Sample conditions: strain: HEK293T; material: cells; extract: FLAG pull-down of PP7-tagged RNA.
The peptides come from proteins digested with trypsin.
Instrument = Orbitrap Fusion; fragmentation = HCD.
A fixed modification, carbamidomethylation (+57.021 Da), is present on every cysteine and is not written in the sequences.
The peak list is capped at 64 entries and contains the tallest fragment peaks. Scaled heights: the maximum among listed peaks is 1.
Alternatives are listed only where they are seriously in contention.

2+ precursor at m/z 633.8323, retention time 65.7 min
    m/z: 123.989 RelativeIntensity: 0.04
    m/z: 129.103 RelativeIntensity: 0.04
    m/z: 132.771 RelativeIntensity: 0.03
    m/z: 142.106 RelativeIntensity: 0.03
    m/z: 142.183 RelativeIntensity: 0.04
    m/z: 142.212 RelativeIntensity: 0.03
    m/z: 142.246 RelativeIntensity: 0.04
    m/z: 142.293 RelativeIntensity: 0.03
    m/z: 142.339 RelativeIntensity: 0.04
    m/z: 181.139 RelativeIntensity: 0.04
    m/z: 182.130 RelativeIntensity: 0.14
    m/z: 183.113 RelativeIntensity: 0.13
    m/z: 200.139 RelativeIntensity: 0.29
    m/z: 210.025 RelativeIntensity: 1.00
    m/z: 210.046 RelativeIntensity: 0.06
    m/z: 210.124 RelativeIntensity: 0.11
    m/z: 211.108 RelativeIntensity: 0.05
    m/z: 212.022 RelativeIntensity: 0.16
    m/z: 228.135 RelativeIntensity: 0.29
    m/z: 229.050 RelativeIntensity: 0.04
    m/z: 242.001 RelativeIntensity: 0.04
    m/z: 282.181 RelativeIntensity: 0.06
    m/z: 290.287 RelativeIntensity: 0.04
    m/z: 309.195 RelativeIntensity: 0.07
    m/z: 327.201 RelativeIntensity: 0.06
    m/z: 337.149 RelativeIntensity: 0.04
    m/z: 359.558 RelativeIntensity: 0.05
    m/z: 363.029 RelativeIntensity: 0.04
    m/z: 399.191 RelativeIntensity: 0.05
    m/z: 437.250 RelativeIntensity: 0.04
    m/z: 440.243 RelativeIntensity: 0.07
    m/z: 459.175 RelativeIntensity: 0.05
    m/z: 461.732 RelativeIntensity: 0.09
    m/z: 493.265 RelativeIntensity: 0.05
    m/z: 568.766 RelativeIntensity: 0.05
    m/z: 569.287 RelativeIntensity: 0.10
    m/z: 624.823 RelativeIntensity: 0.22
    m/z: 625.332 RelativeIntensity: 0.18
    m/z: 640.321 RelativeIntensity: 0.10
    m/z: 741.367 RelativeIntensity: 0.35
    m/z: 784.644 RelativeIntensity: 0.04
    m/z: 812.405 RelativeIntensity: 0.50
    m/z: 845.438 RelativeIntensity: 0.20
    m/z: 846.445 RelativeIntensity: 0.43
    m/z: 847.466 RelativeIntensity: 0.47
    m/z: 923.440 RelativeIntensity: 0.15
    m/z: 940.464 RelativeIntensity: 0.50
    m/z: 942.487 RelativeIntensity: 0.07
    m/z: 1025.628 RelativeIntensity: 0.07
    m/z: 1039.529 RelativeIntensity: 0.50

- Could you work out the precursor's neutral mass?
  The expression (m/z − 1.00728) × 2 evaluates to 1265.650 Da.

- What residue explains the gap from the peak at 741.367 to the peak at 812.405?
  For a gap of 71.038, the match is alanine (A), with residue mass 71.037.

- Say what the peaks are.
  y1 +R(+6.02) at 181.14, y3 +QM at 440.24, y4 +E at 569.29, y5 +A at 640.32, y6 +T at 741.37, y7 +A at 812.41, y8 +Q at 940.46, y9 +V at 1039.53, b2 +QV at 228.14, b3 +V at 327.20, y8-NH3 at 923.44, y8-H2O++ at 461.73, b2-H2O at 210.12, b2-NH3 at 211.11, b3-H2O at 309.20, b4-H2O at 437.25, a2 at 200.14, prec-H2O++ at 624.82

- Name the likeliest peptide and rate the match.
  QVVQATAEQMR(+6.02), probability 0.99

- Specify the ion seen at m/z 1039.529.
  You are looking at y9 at m/z 1039.529, which corresponds to the last 9 residues (VQATAEQMR), charge 1+.

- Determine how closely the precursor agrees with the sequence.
  The calculated value is m/z 633.8320, and the resulting error is +0.6 ppm.